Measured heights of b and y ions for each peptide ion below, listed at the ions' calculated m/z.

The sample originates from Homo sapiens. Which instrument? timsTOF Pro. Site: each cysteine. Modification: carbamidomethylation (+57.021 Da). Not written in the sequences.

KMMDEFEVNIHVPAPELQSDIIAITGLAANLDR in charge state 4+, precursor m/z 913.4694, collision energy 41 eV
290.1459 48 y2
456.1855 76 b7²⁺
506.2101 99 b4
517.2729 38 y4
588.3100 39 y5
635.2527 39 b5
659.3471 40 y6
687.8127 95 b11²⁺
772.4312 52 y7
782.3212 51 b6
821.3918 59 b14²⁺
829.4526 52 y8
930.5003 48 y9
934.4395 56 b16²⁺
990.9815 70 b17²⁺
1043.5844 42 y10
1055.0109 100 b18²⁺
1114.6215 59 y11
1156.0403 90 b20²⁺
1212.5823 70 b21²⁺
1227.7056 15 y12
1304.6429 67 b23²⁺
1374.6180 7 b11
1473.6865 50 b12

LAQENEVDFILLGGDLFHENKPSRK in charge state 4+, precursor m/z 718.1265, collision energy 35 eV
303.2139 31 y2
487.2987 43 y4
498.2727 18 y8²⁺
571.8069 19 y9²⁺
615.3937 17 y5
628.3489 19 y10²⁺
685.3151 26 b6
714.3731 26 y12²⁺
729.4366 28 y6
742.8839 100 y13²⁺
784.3835 17 b7
799.4259 59 y14²⁺
855.9680 21 y15²⁺
858.4792 29 y7
899.4105 6 b8
912.5099 22 y16²⁺
995.5381 17 y8
1046.4789 25 b9
1142.6066 13 y9
1159.5630 6 b10
1272.6471 3 b11

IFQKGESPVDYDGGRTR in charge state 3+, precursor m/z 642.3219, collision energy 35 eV
261.1598 59 b2
273.6590 42 y5²⁺
276.1666 49 y2
389.2183 32 b3
412.7041 56 y7²⁺
470.2176 48 y8²⁺
519.7518 34 y9²⁺
546.3107 36 y5
568.2782 52 y10²⁺
574.3348 36 b5
611.7942 61 y11²⁺
661.3376 17 y6
676.3155 77 y12²⁺
704.8262 97 y13²⁺
768.8737 100 y14²⁺
790.4094 33 b7
824.4009 31 y7
825.3995 35 b15²⁺
832.9030 21 y15²⁺
906.4372 37 y16²⁺
939.4279 26 y8

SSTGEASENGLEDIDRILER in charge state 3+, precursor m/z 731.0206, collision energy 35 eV
276.1190 38 b3
401.2325 25 y6²⁺
515.2880 60 y8²⁺
530.3297 29 y4
533.2202 5 b6
636.3513 66 y10²⁺
664.8621 45 y11²⁺
721.8835 70 y12²⁺
786.4048 5 y13²⁺
829.9208 79 y14²⁺
865.4394 100 y15²⁺
929.9607 67 y16²⁺
958.4714 56 y17²⁺
1008.9714 62 b19²⁺
1008.9952 62 y18²⁺

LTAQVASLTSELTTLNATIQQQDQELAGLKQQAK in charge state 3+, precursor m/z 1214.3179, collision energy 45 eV
414.2347 45 b4
474.2671 29 y4
513.3031 100 b5
584.3402 71 b6
671.3723 85 b7
728.8914 59 y13²⁺
772.4676 48 y7
784.4564 52 b8
843.5047 8 y8
885.5040 55 b9
964.0158 30 y17²⁺
972.5360 17 b10
999.5344 40 y18²⁺
1101.5786 48 b11
1113.0979 73 y20²⁺
1163.6217 44 y21²⁺
1214.1455 23 y22²⁺
1214.6627 42 b12
1270.6876 36 y23²⁺
1315.7103 68 b13
1335.2089 59 y24²⁺
1378.7249 36 y25²⁺
1416.7581 29 b14
1429.2488 44 y26²⁺
1529.8422 58 b15
1564.8253 36 y29²⁺

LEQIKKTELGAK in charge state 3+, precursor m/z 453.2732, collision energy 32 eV
275.1714 98 y3
388.2554 61 y4
437.7715 83 y8²⁺
517.2980 62 y5
618.3457 100 y6
746.4407 46 y7
874.5356 21 y8

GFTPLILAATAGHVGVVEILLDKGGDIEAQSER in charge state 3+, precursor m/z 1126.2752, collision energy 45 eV
391.1936 23 y3
519.2521 38 y4
590.2892 43 y5
652.8075 100 y12²⁺
703.8932 42 b15²⁺
719.3318 27 y6
753.4274 46 b16²⁺
802.9616 39 b17²⁺
867.4829 23 b18²⁺
924.0249 64 b19²⁺
980.5670 37 b20²⁺
986.0233 5 y18²⁺
1417.6918 19 y13
1530.7759 5 y14

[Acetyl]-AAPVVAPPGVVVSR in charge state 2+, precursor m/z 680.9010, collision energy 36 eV
282.1448 24 b3
381.2133 14 b4
480.2816 21 b5
551.3188 23 b6
616.3777 16 y6
713.4304 29 y7
810.4832 100 y8
881.5203 43 y9
980.5887 10 y10
1079.6571 19 y11